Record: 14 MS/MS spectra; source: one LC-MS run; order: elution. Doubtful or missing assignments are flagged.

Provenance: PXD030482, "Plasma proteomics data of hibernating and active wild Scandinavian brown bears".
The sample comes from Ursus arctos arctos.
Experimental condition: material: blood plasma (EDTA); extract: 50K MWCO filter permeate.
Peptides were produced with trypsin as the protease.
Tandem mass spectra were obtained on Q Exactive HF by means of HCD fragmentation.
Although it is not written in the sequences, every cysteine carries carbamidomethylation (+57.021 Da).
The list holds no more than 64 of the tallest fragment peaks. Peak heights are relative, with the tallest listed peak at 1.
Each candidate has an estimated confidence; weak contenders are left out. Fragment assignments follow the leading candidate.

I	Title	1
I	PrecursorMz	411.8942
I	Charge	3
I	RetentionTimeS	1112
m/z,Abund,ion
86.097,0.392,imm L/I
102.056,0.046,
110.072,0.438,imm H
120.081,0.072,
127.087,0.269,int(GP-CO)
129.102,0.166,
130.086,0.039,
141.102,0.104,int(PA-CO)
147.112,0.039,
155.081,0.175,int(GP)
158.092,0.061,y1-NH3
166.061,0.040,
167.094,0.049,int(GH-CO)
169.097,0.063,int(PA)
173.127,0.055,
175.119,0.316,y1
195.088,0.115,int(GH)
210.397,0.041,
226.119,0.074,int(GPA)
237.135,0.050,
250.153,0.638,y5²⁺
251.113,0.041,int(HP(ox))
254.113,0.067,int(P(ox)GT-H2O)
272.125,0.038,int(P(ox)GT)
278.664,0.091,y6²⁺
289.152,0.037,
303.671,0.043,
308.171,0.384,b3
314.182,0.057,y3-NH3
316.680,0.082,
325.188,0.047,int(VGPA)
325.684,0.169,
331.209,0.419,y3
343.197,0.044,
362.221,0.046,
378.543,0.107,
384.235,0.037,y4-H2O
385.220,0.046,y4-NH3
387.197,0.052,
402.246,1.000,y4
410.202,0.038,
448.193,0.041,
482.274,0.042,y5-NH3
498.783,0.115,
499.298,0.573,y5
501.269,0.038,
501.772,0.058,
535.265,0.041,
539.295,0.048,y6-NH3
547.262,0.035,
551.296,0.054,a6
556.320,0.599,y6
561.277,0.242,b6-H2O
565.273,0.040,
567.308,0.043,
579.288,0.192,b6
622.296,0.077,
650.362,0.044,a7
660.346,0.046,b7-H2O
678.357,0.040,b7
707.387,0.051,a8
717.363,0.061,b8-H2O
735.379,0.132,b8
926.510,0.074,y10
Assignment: IGHP(ox)GTVGPAGVR (confidence 70%)

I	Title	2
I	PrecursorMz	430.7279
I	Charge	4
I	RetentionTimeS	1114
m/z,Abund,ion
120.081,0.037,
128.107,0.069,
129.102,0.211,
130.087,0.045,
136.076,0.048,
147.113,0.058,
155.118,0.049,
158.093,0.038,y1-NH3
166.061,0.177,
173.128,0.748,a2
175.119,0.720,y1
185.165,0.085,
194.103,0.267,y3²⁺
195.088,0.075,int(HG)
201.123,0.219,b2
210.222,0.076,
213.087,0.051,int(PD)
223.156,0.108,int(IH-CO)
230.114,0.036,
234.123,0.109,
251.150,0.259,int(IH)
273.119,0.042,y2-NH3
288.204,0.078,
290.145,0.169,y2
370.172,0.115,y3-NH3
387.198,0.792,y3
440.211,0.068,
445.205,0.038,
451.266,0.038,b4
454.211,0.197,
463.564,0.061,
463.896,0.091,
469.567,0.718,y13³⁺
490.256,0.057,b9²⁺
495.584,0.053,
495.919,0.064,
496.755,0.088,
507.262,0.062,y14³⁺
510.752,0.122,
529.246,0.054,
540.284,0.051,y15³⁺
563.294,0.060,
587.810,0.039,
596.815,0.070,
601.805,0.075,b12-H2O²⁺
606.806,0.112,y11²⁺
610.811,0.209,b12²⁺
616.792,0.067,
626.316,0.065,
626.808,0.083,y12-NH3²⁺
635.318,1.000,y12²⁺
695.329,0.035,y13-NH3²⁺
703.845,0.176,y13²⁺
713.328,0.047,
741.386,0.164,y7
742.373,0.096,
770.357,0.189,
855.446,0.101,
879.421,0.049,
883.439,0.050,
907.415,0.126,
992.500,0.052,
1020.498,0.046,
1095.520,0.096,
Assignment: TVIHGNSNRPSGIPDR (confidence 75%)

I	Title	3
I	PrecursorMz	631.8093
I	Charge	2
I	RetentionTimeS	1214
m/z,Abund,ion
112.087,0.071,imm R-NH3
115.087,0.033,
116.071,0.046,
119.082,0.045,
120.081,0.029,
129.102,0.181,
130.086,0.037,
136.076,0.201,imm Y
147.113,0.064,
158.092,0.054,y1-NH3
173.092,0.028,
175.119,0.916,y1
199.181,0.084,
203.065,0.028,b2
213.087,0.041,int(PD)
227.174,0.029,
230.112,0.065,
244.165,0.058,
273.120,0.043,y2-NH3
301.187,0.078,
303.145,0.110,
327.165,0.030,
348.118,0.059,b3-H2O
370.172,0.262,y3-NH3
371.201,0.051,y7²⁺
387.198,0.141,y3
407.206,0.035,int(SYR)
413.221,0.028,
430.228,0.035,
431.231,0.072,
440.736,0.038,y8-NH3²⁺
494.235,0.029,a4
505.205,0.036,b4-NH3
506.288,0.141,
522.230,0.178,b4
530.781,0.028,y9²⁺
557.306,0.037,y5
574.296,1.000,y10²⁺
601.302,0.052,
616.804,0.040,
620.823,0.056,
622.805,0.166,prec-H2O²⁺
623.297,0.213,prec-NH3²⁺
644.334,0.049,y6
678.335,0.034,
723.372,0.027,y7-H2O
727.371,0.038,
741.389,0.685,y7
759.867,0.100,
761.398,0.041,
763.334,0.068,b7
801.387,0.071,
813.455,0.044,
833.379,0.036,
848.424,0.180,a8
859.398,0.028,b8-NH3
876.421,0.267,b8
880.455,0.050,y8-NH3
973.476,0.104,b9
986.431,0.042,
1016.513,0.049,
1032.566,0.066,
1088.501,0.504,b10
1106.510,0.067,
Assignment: DSYRPSGIPDR (confidence 75%)

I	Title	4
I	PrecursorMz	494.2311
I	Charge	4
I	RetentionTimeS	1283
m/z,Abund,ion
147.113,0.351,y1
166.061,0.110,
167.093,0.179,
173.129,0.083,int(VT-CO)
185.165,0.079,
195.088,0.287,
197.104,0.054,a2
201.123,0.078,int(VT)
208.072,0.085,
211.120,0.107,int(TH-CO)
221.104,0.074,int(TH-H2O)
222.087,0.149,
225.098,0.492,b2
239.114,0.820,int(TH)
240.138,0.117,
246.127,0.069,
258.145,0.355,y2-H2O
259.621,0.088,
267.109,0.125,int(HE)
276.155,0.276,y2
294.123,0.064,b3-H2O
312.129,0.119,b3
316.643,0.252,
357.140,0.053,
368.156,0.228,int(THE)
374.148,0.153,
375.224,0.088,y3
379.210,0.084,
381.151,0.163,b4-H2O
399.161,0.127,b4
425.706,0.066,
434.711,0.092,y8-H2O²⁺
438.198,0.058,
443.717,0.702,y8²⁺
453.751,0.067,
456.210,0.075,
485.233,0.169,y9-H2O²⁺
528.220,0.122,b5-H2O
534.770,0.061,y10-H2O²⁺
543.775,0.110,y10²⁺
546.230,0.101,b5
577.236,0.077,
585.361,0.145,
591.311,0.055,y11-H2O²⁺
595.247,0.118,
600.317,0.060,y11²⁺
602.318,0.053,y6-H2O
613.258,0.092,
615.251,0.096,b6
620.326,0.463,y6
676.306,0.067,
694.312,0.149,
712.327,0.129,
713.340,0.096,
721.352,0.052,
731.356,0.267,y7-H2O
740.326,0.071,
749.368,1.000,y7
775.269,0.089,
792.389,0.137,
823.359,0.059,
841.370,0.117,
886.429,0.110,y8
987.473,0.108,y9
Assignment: SHSSFS(-h2o)CLVTHEGSTVEK (confidence 45%); alternatively SHSSFSCLVT(-h2o)HEGSTVEK (confidence 40%)

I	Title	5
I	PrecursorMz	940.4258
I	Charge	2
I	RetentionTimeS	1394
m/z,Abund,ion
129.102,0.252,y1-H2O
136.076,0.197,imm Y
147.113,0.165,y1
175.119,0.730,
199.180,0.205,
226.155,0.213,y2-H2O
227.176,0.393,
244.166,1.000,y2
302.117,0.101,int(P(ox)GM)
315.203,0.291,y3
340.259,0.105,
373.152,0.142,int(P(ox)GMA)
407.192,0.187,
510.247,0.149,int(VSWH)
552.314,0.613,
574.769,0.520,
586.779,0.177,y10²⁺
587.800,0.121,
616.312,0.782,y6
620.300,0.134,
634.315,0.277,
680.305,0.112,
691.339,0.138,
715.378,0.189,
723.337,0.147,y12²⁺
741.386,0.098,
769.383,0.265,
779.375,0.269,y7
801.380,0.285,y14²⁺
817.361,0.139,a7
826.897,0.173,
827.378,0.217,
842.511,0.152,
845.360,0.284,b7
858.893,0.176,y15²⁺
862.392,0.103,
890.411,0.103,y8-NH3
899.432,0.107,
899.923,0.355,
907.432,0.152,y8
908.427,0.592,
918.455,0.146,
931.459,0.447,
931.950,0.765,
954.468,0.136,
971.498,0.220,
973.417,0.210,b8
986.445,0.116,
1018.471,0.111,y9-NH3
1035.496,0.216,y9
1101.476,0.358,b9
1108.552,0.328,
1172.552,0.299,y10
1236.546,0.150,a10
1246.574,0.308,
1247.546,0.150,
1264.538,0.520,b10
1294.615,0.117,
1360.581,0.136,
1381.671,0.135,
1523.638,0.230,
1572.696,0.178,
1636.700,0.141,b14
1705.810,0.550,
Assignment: YN(deam)GVSWHQQYP(ox)GMAPK (confidence 75%); alternatively YN(deam)GVSWHQQYPGM(ox)APK (confidence 25%)

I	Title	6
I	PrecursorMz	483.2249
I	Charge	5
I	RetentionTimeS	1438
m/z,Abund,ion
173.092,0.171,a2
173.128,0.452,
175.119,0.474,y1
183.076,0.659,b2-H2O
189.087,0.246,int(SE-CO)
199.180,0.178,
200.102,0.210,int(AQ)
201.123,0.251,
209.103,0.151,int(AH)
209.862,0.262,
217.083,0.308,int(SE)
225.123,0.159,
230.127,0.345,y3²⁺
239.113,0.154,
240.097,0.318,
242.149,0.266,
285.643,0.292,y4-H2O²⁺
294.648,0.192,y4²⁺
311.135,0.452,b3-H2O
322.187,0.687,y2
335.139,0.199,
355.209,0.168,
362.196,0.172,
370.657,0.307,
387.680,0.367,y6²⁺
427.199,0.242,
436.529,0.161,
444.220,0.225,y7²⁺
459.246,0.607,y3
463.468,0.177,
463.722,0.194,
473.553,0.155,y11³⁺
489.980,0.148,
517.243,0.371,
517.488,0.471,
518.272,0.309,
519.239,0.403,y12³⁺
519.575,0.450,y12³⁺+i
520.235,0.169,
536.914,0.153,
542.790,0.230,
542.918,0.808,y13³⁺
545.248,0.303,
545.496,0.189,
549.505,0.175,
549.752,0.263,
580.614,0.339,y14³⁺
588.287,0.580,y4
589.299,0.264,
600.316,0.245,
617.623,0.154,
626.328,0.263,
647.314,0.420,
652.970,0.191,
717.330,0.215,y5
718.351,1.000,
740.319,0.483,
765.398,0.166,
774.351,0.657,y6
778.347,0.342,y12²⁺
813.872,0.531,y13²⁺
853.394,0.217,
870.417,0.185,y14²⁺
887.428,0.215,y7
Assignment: EAQQSEIAHRYN(-nh3)DLGEEHFR (confidence 65%)

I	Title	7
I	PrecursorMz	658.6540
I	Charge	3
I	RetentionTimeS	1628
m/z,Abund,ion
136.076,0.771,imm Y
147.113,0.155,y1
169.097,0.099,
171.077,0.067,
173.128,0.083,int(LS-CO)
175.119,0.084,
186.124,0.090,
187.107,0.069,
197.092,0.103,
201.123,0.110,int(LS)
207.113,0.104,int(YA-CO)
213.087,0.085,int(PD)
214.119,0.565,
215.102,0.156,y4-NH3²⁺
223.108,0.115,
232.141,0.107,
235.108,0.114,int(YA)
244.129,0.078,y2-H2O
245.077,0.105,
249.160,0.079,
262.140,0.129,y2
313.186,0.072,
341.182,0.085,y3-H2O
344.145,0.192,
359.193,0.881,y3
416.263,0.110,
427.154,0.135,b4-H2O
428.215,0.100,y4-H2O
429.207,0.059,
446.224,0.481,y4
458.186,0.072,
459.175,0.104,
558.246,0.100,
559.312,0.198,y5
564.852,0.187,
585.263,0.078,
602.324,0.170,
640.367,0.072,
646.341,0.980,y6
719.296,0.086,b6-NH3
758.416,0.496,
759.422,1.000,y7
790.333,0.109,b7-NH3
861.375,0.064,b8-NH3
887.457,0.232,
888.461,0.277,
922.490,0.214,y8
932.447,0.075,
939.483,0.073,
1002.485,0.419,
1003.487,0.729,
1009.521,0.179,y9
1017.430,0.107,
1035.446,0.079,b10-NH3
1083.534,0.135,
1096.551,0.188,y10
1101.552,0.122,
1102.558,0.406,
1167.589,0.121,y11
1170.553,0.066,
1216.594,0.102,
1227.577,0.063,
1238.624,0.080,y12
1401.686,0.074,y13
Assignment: QSN(deam)NKYAASSYLSLSPDK (confidence 45%); alternatively QSNN(deam)KYAASSYLSLSPDK (confidence 45%)

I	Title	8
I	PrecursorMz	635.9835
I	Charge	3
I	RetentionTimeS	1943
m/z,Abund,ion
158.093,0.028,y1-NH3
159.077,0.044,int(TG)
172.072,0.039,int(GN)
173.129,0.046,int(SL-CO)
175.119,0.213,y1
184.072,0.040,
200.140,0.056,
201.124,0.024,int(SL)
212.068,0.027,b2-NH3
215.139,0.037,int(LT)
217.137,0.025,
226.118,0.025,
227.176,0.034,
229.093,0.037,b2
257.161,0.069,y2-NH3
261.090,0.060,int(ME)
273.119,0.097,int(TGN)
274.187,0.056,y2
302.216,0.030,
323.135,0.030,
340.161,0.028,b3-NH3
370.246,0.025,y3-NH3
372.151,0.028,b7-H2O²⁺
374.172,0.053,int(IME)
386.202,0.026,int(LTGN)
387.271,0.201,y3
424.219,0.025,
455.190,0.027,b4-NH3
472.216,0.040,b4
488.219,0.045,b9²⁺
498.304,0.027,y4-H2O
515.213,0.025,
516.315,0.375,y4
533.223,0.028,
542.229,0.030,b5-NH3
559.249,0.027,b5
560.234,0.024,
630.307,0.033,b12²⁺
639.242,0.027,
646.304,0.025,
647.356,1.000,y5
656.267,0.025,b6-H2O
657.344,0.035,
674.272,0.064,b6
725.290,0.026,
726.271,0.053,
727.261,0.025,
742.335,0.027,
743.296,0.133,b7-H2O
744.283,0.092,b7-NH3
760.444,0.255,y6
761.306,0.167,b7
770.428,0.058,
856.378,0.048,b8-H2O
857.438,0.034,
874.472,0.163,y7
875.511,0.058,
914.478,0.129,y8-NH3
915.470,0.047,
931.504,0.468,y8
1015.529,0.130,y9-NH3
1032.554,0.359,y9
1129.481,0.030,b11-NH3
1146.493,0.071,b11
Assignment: NNKDSN(deam)SLTGNIMEIVR (confidence 95%)

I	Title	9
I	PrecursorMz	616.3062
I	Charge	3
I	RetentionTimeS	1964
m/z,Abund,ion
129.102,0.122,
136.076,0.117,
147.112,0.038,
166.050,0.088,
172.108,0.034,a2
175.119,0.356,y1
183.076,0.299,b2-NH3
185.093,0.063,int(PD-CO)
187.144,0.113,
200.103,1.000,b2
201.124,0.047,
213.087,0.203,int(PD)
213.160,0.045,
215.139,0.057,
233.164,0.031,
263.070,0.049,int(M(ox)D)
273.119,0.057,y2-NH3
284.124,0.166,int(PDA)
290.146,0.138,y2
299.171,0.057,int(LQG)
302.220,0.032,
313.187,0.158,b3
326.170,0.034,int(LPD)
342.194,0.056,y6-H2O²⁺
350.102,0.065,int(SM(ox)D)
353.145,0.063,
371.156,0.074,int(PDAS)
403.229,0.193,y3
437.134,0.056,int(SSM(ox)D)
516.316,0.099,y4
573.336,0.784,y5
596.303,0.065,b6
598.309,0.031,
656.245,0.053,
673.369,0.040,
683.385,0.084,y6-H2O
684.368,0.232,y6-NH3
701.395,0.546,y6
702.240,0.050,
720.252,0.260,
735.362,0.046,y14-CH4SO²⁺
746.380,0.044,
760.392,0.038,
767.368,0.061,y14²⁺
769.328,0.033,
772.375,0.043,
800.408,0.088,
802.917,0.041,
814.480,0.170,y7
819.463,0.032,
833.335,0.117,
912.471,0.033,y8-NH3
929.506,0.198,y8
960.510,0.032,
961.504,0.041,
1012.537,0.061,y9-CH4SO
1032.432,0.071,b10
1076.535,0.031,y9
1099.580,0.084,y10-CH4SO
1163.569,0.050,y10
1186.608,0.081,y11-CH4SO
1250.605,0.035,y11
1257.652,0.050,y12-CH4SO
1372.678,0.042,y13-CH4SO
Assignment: AQLPDASSM(ox)DLQGLIDR isolated at M+1 (confidence 99%)

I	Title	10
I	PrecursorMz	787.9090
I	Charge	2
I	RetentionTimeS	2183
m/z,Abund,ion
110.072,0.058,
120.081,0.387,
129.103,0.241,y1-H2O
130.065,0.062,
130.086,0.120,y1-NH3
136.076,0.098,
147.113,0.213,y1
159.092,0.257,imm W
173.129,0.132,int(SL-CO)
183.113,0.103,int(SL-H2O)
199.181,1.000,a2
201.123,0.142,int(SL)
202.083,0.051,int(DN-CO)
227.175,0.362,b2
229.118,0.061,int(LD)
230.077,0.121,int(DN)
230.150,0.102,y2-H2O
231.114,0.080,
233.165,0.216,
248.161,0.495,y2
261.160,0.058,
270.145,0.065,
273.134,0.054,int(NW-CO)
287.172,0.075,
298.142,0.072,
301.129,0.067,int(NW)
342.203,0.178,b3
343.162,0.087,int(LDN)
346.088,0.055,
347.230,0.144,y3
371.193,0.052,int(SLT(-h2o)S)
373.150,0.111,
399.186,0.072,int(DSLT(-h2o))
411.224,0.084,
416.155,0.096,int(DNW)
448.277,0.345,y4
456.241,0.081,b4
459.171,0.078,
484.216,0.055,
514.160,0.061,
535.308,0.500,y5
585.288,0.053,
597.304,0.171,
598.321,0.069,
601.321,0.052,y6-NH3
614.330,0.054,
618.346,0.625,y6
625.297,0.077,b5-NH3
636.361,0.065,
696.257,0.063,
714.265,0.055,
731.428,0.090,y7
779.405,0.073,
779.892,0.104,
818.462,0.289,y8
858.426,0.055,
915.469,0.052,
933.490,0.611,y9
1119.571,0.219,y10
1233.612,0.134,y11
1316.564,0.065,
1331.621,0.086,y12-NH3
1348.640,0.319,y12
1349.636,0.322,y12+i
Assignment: LLDNWDSLT(-h2o)STVTK (confidence 85%)

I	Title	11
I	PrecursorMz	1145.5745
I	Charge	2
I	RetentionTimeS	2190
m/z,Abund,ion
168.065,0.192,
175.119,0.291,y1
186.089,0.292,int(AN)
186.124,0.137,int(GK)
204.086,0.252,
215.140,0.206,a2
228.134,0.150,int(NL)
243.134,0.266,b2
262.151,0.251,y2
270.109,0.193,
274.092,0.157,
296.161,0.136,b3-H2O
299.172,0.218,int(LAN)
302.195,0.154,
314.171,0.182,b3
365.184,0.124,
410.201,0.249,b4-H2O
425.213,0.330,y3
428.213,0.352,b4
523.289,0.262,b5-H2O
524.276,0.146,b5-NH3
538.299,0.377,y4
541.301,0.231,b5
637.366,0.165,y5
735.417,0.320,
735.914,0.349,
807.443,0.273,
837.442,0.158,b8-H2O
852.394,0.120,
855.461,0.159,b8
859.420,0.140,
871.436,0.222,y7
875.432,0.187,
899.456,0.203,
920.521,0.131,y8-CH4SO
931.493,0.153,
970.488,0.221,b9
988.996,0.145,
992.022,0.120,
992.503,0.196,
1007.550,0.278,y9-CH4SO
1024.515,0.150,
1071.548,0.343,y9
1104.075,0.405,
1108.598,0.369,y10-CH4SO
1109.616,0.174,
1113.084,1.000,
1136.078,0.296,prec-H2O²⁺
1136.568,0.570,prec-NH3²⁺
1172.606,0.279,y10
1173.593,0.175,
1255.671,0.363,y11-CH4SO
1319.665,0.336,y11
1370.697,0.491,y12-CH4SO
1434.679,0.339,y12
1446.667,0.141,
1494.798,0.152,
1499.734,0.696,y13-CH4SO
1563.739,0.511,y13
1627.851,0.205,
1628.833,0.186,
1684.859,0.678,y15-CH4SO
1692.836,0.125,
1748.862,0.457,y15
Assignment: ELANLGKEDFTSLSM(ox)VLYSR isolated at M+1 (confidence 99%)

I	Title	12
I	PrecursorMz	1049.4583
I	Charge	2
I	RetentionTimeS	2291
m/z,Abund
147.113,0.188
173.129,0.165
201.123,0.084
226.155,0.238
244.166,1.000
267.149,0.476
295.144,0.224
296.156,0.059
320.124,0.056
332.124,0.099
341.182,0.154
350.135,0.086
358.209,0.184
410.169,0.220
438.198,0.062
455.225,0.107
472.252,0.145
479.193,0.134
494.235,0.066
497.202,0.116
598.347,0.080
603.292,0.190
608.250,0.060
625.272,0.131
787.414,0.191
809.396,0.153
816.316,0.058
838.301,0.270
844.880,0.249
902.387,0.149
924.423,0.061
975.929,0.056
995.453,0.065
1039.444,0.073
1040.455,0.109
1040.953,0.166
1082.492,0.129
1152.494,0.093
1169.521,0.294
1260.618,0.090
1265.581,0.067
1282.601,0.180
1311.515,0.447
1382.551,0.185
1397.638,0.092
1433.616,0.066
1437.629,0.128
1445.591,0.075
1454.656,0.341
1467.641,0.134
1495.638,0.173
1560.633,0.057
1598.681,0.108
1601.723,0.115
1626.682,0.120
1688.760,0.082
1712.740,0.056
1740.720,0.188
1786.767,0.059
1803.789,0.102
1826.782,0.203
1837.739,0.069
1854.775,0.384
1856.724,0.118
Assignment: no confident match

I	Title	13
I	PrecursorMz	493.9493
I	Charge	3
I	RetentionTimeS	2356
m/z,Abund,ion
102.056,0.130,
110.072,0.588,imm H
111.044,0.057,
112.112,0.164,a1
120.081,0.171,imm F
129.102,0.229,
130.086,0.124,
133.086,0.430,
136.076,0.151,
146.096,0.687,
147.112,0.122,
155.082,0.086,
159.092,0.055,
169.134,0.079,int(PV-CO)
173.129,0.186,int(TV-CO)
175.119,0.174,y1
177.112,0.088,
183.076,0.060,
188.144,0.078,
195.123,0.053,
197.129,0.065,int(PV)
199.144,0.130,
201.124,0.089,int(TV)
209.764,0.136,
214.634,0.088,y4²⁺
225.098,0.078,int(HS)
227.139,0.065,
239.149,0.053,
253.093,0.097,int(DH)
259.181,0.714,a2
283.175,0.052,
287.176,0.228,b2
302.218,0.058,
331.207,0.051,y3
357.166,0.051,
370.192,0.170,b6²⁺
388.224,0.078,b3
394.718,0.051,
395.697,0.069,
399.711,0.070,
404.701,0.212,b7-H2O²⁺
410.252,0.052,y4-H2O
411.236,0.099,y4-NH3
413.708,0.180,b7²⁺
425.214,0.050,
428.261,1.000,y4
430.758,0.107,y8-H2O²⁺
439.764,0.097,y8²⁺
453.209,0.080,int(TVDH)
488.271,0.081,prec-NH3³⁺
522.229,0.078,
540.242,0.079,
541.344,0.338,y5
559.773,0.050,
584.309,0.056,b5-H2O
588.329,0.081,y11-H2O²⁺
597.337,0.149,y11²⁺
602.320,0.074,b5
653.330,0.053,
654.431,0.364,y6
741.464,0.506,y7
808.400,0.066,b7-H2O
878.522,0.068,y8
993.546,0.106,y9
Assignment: (+26)-IFTVDHSLLPVGR (confidence 85%)

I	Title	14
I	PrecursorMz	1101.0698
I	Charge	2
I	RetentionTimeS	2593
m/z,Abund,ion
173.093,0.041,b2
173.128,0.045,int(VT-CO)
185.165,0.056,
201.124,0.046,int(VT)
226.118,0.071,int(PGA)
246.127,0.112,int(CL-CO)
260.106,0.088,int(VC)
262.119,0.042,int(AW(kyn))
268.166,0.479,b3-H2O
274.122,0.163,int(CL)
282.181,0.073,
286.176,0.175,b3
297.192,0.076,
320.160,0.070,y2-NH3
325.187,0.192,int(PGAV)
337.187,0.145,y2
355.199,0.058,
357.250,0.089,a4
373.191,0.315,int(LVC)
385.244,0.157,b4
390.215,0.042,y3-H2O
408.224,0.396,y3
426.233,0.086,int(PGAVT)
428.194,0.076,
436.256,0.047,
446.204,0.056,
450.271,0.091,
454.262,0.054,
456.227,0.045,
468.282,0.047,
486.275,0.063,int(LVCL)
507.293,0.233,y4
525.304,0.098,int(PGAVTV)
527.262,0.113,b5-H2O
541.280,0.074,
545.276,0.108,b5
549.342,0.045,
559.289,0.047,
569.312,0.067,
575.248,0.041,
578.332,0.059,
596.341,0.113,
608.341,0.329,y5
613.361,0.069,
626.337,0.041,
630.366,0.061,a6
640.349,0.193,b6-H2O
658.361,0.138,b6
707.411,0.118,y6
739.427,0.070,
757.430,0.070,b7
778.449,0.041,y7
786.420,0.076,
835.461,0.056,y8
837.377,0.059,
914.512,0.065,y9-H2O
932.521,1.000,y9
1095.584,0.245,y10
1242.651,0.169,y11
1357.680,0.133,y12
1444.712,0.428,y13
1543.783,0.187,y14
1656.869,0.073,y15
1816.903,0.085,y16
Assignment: ATLVCLVSDFYPGAVTVAW(kyn)K (confidence 90%)